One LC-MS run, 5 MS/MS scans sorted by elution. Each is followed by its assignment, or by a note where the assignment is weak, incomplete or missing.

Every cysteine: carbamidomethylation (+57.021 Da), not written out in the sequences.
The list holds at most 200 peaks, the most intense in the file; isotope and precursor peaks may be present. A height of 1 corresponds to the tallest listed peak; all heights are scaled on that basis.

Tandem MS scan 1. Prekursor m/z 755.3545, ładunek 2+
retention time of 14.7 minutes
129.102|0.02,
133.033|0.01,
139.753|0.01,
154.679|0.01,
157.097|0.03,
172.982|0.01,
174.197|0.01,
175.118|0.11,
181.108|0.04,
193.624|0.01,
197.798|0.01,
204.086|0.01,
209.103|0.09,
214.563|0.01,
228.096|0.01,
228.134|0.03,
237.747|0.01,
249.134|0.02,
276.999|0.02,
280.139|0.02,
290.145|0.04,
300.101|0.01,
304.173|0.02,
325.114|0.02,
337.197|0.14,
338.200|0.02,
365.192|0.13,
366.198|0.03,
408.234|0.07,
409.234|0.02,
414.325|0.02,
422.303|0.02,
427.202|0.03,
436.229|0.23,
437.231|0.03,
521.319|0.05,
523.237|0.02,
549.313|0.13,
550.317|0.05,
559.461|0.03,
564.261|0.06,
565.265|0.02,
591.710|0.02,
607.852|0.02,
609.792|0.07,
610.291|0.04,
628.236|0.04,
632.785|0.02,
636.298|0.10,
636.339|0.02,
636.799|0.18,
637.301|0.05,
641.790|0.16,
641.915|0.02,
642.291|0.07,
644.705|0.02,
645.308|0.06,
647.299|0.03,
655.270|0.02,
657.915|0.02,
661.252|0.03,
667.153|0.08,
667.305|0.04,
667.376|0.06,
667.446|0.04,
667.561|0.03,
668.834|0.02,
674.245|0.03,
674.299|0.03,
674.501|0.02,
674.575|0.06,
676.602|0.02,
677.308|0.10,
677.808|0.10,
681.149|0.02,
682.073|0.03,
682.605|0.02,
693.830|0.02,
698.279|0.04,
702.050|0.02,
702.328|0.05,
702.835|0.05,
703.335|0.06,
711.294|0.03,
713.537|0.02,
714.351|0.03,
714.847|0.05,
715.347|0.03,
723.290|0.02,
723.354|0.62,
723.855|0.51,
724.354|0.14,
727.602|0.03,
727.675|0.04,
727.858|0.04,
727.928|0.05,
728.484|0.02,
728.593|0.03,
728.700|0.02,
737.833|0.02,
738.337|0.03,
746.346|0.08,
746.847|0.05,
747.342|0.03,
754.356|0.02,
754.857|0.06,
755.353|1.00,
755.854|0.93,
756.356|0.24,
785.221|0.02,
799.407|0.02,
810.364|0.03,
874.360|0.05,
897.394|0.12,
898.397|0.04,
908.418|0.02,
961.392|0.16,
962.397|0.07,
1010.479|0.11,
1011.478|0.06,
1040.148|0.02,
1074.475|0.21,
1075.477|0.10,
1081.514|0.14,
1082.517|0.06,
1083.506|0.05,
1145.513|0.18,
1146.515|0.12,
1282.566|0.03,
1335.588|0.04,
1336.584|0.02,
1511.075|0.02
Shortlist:
  GVAHALSYM(+15.99)HHDR, secure
PTMs: oxidation on M9 | Theoretical neutral mass: 1508.6943 Da | Mass error: +0.1 ppm | Share of listed intensity explained: 75%
Annotated peaks: y1 at 175.118; y2 at 290.145; y3 at 427.202; y4 at 564.261; y5 at 711.294; y6 at 874.360; y7 at 961.392; y8 at 1074.475; y9 at 1145.513; y10 at 1282.566; y10 2+ at 641.790; y11 2+ at 677.308; b2 at 157.097; b3 at 228.134; b4 at 365.192; b5 at 436.229; b6 at 549.313; b7 at 636.339; b8 at 799.407; b10 at 1083.506; b12 at 1335.588; y5-CH4SO at 647.299; y6-CH4SO at 810.364; y7-CH4SO at 897.394; y8-CH4SO at 1010.479; y9-CH4SO at 1081.514; y10-CH4SO 2+ at 609.792; y10-H2O 2+ at 632.785; y11-CH4SO 2+ at 645.308; a2 at 129.102; a4 at 337.197; a5 at 408.234; a6 at 521.319; prec-CH4SO 2+ at 723.354; prec-H2O 2+ at 746.346; prec 2+ at 755.353; int. AHA at 280.139; a4 13C at 338.200; b4 13C at 366.198; a5 13C at 409.234; b5 13C at 437.231; b6 13C at 550.317; y4 13C at 565.265; y10-CH4SO 2+ 13C at 610.291; y10 2+ 13C at 642.291; y11 2+ 13C at 677.808; prec-CH4SO 2+ 13C at 723.855; prec-CH4SO 2+ 13C2 at 724.354; prec-H2O 2+ 13C at 746.847; prec 2+ 13C at 755.854; prec 2+ 13C2 at 756.356; y7-CH4SO 13C at 898.397; y7 13C at 962.397; y8-CH4SO 13C at 1011.478; y8 13C at 1075.477; y9-CH4SO 13C at 1082.517; y9 13C at 1146.515; b12 13C at 1336.584

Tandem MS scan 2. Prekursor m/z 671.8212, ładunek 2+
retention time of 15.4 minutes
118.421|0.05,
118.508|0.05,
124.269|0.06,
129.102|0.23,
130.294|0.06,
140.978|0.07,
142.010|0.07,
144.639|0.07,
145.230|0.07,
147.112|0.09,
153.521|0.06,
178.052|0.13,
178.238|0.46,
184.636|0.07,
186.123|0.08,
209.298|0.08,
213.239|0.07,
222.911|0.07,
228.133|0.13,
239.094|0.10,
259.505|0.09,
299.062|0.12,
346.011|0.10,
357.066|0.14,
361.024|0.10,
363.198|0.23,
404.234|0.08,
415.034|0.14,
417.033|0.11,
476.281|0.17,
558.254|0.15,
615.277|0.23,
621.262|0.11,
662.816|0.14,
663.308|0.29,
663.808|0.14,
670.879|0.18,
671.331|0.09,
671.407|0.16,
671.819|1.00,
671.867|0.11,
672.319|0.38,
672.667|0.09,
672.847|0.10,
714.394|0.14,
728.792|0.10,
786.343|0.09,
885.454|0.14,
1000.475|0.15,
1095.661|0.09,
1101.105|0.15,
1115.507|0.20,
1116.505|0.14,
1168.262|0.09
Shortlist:
  LNDDGNTHISTR, probable
PTMs: none | Theoretical neutral mass: 1341.6273 Da | Mass error: +0.4 ppm | Share of listed intensity explained: 47%
Annotated peaks: y3 at 363.198; y4 at 476.281; y6 at 714.394; y8 at 885.454; y9 at 1000.475; y10 at 1115.507; y10 2+ at 558.254; y11 2+ at 615.277; b2 at 228.133; prec-H2O 2+ at 662.816; prec-NH3 2+ at 663.308; prec 2+ at 671.819; prec-NH3 2+ 13C at 663.808; prec 2+ 13C at 672.319; y10 13C at 1116.505

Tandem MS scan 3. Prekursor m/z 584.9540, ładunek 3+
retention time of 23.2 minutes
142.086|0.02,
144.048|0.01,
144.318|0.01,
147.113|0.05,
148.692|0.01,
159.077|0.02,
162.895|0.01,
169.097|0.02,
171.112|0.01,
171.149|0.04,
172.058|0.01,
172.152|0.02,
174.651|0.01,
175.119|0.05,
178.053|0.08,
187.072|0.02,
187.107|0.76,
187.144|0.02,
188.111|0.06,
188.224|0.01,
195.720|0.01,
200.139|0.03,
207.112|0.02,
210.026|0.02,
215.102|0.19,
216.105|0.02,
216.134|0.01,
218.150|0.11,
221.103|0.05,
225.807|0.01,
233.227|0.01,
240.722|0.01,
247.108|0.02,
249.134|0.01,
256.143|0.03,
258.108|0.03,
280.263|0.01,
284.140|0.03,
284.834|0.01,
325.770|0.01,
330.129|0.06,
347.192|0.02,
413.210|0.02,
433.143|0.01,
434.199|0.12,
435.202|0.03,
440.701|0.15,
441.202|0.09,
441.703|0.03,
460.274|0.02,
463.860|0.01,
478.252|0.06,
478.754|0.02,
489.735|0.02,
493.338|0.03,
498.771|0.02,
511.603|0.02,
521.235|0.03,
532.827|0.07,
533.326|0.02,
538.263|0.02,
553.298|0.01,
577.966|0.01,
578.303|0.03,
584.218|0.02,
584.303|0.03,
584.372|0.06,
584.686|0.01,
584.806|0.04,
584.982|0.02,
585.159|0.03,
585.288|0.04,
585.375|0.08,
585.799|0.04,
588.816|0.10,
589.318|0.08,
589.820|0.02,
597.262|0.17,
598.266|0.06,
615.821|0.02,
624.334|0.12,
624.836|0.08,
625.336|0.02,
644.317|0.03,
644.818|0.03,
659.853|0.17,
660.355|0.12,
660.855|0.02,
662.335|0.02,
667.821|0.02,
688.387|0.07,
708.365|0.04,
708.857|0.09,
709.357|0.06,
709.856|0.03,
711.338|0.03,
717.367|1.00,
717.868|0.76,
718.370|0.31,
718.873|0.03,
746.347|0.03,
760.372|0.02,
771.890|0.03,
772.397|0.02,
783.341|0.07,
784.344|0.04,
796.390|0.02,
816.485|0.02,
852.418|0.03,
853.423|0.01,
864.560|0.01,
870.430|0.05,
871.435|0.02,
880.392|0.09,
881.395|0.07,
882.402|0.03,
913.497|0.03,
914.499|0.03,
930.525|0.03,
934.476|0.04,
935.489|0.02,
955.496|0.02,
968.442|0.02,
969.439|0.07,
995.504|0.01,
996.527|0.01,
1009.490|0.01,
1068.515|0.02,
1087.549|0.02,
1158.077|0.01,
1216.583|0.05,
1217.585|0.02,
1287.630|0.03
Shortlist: no peptide assigned

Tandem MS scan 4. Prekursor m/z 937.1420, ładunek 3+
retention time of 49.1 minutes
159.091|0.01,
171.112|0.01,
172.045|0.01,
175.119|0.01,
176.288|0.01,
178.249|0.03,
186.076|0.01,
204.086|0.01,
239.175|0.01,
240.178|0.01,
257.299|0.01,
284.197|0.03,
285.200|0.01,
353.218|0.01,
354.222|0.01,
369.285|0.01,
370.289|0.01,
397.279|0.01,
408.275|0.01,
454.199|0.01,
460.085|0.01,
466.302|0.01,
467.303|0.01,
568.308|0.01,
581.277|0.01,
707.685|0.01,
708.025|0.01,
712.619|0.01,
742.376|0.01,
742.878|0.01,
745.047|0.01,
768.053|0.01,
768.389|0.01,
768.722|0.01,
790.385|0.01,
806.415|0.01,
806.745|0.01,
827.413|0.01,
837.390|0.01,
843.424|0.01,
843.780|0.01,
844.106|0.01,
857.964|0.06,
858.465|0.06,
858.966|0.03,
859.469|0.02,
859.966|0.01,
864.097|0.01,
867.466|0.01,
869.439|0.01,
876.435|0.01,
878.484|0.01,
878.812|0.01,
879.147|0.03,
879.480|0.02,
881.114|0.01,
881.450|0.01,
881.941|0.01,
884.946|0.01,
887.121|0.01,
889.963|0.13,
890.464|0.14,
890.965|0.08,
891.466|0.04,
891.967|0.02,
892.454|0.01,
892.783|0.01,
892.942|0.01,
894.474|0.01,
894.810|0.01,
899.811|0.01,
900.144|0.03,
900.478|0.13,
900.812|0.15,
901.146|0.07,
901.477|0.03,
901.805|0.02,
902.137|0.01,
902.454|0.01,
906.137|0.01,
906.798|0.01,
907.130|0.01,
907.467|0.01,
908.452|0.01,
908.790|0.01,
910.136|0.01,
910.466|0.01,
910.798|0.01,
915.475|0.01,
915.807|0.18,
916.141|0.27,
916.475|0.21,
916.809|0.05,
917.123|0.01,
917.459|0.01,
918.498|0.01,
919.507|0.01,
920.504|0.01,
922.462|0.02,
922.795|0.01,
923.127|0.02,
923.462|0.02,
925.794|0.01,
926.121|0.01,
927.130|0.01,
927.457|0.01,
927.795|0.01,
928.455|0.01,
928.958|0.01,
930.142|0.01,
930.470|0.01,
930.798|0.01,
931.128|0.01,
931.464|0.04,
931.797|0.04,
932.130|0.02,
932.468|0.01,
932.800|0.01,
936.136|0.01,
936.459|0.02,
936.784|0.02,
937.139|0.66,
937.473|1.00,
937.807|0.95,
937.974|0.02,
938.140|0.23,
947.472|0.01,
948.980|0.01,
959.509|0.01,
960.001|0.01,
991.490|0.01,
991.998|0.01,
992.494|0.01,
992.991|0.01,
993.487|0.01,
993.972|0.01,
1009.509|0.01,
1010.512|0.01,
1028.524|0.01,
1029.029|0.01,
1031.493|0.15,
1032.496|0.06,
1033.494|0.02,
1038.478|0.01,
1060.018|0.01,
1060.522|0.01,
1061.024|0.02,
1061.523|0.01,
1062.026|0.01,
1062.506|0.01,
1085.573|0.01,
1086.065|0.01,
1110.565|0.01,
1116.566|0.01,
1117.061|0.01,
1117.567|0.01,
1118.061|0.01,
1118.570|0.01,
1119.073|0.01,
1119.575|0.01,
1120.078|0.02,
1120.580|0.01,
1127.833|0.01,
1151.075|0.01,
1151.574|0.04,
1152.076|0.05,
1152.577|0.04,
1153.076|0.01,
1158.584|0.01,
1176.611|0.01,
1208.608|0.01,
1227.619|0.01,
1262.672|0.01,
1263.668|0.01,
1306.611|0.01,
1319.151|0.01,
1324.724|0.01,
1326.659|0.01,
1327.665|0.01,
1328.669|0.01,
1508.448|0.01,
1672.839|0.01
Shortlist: not identified

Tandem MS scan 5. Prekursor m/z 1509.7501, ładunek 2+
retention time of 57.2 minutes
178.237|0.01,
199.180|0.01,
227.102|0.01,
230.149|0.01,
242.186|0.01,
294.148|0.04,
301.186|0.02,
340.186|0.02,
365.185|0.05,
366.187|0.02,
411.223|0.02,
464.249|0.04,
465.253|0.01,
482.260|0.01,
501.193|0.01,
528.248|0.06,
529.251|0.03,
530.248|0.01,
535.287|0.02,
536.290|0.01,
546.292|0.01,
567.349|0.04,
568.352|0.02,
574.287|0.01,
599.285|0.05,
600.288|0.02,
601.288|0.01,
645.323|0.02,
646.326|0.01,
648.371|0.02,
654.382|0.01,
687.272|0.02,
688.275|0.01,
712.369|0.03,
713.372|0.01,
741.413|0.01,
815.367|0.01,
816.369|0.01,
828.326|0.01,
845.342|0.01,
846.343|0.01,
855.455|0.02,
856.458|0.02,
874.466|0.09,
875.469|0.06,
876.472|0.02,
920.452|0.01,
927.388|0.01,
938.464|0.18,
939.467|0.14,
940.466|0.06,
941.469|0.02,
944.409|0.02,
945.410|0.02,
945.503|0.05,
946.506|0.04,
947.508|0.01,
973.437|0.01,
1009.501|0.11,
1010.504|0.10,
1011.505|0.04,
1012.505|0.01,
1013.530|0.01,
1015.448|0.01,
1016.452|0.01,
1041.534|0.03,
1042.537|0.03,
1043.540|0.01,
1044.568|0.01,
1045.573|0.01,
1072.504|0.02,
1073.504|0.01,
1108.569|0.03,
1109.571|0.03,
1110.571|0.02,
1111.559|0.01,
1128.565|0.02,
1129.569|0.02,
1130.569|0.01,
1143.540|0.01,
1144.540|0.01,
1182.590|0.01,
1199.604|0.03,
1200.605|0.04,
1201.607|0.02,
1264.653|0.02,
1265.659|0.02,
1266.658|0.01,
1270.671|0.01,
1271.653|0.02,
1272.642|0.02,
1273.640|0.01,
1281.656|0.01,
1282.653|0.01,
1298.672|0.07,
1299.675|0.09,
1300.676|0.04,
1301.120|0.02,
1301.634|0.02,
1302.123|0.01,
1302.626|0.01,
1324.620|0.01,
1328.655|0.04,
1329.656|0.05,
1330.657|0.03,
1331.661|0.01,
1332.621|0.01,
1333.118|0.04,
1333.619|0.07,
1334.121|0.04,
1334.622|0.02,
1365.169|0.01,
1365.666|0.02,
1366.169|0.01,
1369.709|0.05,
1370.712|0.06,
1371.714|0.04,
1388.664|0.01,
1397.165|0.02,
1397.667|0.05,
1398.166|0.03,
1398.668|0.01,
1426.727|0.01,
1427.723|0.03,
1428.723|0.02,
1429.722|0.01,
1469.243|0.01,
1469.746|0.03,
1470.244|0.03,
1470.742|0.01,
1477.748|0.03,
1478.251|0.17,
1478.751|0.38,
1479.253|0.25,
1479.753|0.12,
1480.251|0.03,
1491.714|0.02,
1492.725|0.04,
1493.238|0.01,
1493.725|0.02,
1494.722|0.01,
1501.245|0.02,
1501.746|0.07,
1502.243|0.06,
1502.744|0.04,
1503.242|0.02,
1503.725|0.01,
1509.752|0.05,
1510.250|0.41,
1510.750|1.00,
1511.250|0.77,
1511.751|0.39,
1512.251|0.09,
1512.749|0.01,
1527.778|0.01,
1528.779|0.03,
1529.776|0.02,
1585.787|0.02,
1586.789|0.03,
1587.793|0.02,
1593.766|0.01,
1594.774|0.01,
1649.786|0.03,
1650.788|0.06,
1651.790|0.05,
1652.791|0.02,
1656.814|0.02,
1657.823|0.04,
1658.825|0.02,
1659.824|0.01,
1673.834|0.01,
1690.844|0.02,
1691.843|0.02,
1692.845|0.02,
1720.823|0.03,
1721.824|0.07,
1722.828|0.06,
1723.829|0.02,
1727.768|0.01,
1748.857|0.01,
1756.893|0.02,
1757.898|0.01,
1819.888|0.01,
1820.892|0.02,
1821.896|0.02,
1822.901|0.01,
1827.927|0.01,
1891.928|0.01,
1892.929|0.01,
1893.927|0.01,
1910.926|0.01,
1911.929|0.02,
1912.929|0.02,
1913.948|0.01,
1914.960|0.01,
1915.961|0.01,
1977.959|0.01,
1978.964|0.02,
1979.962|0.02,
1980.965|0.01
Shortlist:
  LLKPDSSNWSAVAGTYGYVAPELAYAM(+15.99)K, secure
PTMs: oxidation on M27 | Theoretical neutral mass: 3017.4845 Da | Mass error: +0.4 ppm | Share of listed intensity explained: 42%
Annotated peaks: y2 at 294.148; y3 at 365.185; y4 at 528.248; y5 at 599.285; y6 at 712.369; y8 at 938.464; y9 at 1009.501; y10 at 1108.569; y12 at 1328.655; y13 at 1491.714; y15 at 1649.786; y16 at 1720.823; y17 at 1819.888; y19 at 1977.959; y25 2+ at 1332.621; b5 at 567.349; b6 at 654.382; b7 at 741.413; b8 at 855.455; b9 at 1041.534; b10 at 1128.565; b11 at 1199.604; b12 at 1298.672; b13 at 1369.709; b14 at 1426.727; b15 at 1527.778; b16 at 1690.844; b18 at 1910.926; y2-CH4SO at 230.149; y3-CH4SO at 301.186; y4-CH4SO at 464.249; y5-CH4SO at 535.287; y6-CH4SO at 648.371; y8-CH4SO at 874.466; y8-H2O at 920.452; y9-CH4SO at 945.503; y10-CH4SO at 1044.568; y12-CH4SO at 1264.653; y13-CH4SO at 1427.723; y15-CH4SO at 1585.787; y16-CH4SO at 1656.814; b12-NH3 at 1281.656; a2 at 199.180; a12 at 1270.671; prec-CH4SO 2+ at 1477.748; prec-NH3 2+ at 1501.245; prec 2+ at 1509.752; int. PEL at 340.186; int. APEL at 411.223; int. PDSSN at 501.193; int. PELAY at 574.287; int. PELAYA at 645.323; int. PDSSNW at 687.272; y3 13C at 366.187; y4-CH4SO 13C at 465.253; y4 13C at 529.251; y5-CH4SO 13C at 536.290; b5 13C at 568.352; y5 13C at 600.288; y5 13C2 at 601.288; int. PELAYA 13C at 646.326; int. PDSSNW 13C at 688.275; y6 13C at 713.372; b8 13C at 856.458; y8-CH4SO 13C at 875.469; y8-CH4SO 13C2 at 876.472; y8 13C at 939.467; y8 13C2 at 940.466; y8 13C3 at 941.469; y9-CH4SO 13C at 946.506; y9-CH4SO 13C2 at 947.508; y9 13C at 1010.504; y9 13C2 at 1011.505; y9 13C3 at 1012.505; b9 13C at 1042.537; b9 13C2 at 1043.540; y10-CH4SO 13C at 1045.573; y10 13C at 1109.571; y10 13C2 at 1110.571; b10 13C at 1129.569; b10 13C2 at 1130.569; b11 13C at 1200.605; b11 13C2 at 1201.607; y12-CH4SO 13C at 1265.659; y12-CH4SO 13C2 at 1266.658; b12-NH3 13C at 1282.653; b12 13C at 1299.675; b12 13C2 at 1300.676; y12 13C at 1329.656; y12 13C2 at 1330.657; y12 13C3 at 1331.661; b13 13C at 1370.712; b13 13C2 at 1371.714; y13-CH4SO 13C at 1428.723; y13-CH4SO 13C2 at 1429.722; y13 13C at 1492.725; y13 13C2 at 1493.725; y13 13C3 at 1494.722; prec-NH3 2+ 13C at 1501.746; prec-NH3 2+ 13C2 at 1502.243; prec-NH3 2+ 13C3 at 1502.744; y15-CH4SO 13C at 1586.789; y15-CH4SO 13C2 at 1587.793; y15 13C at 1650.788; y15 13C2 at 1651.790; y15 13C3 at 1652.791; y16-CH4SO 13C at 1657.823; y16-CH4SO 13C2 at 1658.825; y16-CH4SO 13C3 at 1659.824; b16 13C at 1691.843; b16 13C2 at 1692.845; y17 13C at 1820.892; y17 13C2 at 1821.896; y17 13C3 at 1822.901; b18 13C at 1911.929; b18 13C2 at 1912.929; b18 13C3 at 1913.948; y19 13C at 1978.964; y19 13C2 at 1979.962; y19 13C3 at 1980.965

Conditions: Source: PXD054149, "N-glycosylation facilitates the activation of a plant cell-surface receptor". Species of origin: Arabidopsis thaliana. The study investigates how N-glycosylation of the plant receptor kinase MIK2 promotes recognition of SCOOP peptides and co-receptor BAK1 binding. MIK2-HA was immunopurified from transgenic Arabidopsis seedlings and its N-glycosylation sites were mapped by LC-MS/MS; a single run is provided. Sample conditions: material: seedlings, MIK2-HA gel band; genotype: 35S::MIK2-HA overexpression; time: 2 weeks; medium: 1/2 MS plates; extract: anti-HA immunoprecipitation, in-gel trypsin digest. Digest: trypsin. Instrument = Orbitrap Fusion Lumos; fragmentation = HCD.